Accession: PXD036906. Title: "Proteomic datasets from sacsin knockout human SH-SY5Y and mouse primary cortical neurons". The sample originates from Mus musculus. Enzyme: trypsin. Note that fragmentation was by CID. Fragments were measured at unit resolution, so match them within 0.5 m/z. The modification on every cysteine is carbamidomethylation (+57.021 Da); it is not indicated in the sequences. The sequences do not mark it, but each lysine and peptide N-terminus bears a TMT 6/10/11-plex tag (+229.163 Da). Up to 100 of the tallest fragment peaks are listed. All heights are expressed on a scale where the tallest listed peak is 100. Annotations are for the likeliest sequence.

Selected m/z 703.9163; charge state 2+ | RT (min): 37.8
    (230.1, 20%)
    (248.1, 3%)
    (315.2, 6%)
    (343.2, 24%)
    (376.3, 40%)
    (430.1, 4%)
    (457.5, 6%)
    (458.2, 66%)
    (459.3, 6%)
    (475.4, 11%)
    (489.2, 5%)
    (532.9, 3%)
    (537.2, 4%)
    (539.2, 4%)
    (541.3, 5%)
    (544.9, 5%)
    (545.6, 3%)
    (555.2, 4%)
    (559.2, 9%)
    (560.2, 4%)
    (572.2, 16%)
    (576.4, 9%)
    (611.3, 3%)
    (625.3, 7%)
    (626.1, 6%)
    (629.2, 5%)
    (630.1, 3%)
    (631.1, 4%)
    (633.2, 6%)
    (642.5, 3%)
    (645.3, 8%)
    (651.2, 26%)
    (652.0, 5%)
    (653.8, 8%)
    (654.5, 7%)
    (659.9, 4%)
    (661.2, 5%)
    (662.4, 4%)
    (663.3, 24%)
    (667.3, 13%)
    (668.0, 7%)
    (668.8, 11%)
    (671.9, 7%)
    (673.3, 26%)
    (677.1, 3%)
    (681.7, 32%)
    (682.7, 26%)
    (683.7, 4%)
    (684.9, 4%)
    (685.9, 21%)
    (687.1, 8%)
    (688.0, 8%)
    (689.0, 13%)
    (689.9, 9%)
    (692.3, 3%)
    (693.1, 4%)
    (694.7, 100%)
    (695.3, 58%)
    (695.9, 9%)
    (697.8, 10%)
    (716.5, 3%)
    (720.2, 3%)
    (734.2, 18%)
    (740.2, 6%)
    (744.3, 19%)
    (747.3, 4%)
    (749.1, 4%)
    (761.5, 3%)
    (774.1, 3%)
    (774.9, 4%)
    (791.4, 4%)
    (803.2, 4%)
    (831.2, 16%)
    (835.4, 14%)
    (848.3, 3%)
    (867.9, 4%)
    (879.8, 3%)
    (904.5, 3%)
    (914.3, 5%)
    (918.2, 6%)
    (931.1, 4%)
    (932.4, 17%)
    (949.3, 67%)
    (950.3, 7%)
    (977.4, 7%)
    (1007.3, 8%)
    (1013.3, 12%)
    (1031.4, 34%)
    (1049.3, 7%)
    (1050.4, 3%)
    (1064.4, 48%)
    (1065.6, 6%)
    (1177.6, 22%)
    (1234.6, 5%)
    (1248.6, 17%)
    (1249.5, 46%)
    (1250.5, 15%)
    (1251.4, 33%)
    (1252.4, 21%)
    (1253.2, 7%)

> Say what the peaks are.
343.2 is b1; 376.3 is y1; 430.1 is a2; 458.2 is b2; 459.3 is b2 iso1; 555.2 is b3-NH3; 559.2 is y3-NH3; 560.2 is y3-NH3 iso1; 572.2 is b3; 576.4 is y3; 645.3 is y4-H2O; 663.3 is y4; 673.3 is b4; 694.7 is precursor-H2O 2+; 734.2 is y5; 744.3 is b5; 831.2 is b6; 835.4 is y6; 914.3 is b7-H2O; 932.4 is b7 or y7-NH3; 949.3 is y7; 950.3 is y7 iso1; 1031.4 is b8; 1064.4 is y8

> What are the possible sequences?
  LDNTASTVK, probability 99%

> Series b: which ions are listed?
b1, b2, b3, b4, b5, b6 and b8.

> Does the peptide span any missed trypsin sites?
It has none.